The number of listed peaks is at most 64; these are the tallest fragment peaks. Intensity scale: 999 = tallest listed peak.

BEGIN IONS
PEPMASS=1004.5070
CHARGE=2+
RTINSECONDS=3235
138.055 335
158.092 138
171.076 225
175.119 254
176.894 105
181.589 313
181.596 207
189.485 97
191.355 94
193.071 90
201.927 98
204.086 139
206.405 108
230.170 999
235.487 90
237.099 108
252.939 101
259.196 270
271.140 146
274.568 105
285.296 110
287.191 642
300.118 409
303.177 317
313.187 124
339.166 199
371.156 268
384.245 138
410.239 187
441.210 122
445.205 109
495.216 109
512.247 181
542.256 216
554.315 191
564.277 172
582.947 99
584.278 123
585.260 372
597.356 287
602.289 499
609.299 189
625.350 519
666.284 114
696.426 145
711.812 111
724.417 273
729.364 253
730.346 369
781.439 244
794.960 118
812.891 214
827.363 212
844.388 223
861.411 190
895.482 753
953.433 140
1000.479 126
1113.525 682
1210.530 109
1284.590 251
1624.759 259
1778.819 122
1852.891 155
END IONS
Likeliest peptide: [TMT6plex]-GPP[Oxidation]GAVGNP[Oxidation]GVNGAP[Oxidation]GEAGR (prob. 75%)
Peaks accounted for:
- 230.170: whole tag
- 895.482: b8
- 1113.525: y12
- 287.191: b1
- 625.350: b5
- 602.289: y6
- 300.118: int P[Oxidation]GE
- 585.260: y6-NH3
- 730.346: y8
- 303.177: y3
- 597.356: a5
- 724.417: b6
- 259.196: a1
- 371.156: int AP[Oxidation]GE
- 1624.759: y18
- 175.119: y1
- 1284.590: y14
- 781.439: b7
- 171.076: int P[Oxidation]G
- 844.388: y9
- 812.891: y18++
- 827.363: y9-NH3
- 339.166: int PP[Oxidation]GA
- 554.315: b4
- 861.411: y19++
- 512.247: int P[Oxidation]GAVGN
- 271.140: int VGN
- 696.426: a6
- 384.245: b2
- 158.092: y1-NH3
- 1000.479: y11
- 584.278: y6-H2O
- 441.210: int P[Oxidation]GVNG

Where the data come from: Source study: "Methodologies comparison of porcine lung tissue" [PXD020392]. Biological source: Sus scrofa domesticus. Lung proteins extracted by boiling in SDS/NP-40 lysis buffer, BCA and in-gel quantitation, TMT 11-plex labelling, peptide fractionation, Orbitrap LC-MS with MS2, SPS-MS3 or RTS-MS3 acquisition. Sample conditions: material: lung tissue; tmt mix: control and hydrogen sulfide inhalation lung samples; fraction: fraction 4. Digested with trypsin. The instrument in this experiment was Orbitrap Fusion Lumos; ions were fragmented by HCD.